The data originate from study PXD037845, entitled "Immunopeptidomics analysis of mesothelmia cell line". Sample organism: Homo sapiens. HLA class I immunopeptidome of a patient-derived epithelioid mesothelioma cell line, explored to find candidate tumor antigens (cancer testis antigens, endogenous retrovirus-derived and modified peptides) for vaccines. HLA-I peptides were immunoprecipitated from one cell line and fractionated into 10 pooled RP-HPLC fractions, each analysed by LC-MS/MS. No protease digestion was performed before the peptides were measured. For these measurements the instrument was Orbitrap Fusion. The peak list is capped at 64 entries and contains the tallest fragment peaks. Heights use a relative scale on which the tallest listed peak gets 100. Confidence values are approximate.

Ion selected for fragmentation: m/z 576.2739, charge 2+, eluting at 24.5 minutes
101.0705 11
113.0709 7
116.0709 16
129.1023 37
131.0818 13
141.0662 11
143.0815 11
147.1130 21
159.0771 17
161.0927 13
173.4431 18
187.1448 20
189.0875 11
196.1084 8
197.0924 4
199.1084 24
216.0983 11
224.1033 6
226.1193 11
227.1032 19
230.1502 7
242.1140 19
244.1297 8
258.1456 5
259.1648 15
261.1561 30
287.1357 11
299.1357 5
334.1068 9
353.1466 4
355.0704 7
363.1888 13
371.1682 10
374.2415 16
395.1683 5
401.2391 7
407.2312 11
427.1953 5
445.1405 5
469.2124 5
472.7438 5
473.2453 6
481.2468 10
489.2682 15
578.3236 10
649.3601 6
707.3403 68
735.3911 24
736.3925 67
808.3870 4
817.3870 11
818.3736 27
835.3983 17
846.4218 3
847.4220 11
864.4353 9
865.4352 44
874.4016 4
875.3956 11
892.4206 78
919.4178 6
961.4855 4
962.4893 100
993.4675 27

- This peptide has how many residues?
  11 amino acid residues.

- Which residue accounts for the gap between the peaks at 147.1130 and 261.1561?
  For a gap of 114.0431, the match is asparagine (N), with residue mass 114.0429.

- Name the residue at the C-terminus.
  K (lysine).

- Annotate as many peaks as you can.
  147.1130 -> y1, 261.1561 -> y2, 374.2415 -> y3, 489.2682 -> y4, 707.3403 -> y6, 835.3983 -> y7, 892.4206 -> y8, 993.4675 -> y9, 159.0771 -> b2, 129.1023 -> y1-H2O, 244.1297 -> y2-NH3, 817.3870 -> y7-H2O, 818.3736 -> y7-NH3, 874.4016 -> y8-H2O, 875.3956 -> y8-NH3, 141.0662 -> b2-H2O, 242.1140 -> b3-H2O, 299.1357 -> b4-H2O, 427.1953 -> b5-H2O, 131.0818 -> a2, 287.1357 -> int TGQ, 334.1068 -> int MSD, 101.0705 -> imm. Q

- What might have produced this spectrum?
  #1 GTTGQMSDLNK, 99%
Probably mixed in: STPESATLSEK (2+, m/z 575.29): 189.0875 -> b2, 363.1888 -> y3, 735.3911 -> y7, 864.4353 -> y8, 961.4855 -> y9